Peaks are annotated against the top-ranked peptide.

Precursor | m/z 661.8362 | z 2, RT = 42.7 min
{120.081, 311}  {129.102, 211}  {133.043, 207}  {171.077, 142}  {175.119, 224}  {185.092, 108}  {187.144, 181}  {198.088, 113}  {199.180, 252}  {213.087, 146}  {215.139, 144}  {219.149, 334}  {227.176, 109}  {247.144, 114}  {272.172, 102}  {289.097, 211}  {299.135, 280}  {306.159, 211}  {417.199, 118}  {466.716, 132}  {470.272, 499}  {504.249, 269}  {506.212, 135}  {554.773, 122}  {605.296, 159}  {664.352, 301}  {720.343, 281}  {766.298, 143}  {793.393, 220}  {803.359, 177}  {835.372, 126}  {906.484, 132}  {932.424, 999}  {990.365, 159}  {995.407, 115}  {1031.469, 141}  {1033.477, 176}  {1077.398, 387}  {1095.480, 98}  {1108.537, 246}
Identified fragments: no assignments
Assignment: unassigned
Neutral mass: 1321.658 Da

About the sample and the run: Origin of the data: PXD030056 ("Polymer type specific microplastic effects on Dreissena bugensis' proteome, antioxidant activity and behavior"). This sample is of Dreissena rostriformis bugensis origin. Conditions of this sample: material: digestive gland. Digestion protease: trypsin. Measurements were performed with Q Exactive HF-X as the instrument.